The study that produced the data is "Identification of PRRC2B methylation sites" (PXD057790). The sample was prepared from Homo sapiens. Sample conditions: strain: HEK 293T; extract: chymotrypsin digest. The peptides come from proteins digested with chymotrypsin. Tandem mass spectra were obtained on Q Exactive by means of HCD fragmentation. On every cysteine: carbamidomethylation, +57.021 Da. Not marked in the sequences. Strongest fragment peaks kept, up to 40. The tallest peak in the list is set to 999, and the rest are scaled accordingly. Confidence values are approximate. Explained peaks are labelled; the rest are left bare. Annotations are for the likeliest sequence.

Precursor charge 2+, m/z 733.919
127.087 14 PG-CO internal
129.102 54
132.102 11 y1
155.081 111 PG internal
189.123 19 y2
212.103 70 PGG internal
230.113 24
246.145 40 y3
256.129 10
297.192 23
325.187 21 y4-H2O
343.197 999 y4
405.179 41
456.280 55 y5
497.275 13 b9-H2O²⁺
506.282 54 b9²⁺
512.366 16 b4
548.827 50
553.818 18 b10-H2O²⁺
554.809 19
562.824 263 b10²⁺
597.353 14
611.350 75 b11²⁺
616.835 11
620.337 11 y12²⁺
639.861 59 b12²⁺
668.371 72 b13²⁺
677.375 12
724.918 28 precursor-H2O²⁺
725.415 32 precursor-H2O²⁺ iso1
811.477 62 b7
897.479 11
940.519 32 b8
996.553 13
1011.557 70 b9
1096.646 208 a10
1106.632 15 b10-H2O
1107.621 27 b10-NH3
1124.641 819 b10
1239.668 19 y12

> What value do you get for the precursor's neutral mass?
Using (m/z − 1.00728) × 2, the mass is 1465.823 Da.

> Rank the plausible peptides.
KVKRSPDEALPGGL
How sure: 0.99

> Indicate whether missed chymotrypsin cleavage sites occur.
It has none.

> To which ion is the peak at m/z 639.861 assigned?
Ion b12²⁺ is the peak at m/z 639.861: the first 12 residues (KVKRSPDEALPG), charge 2+.

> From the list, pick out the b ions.
b4, b7, b8, b9, b10, b11, b12 and b13.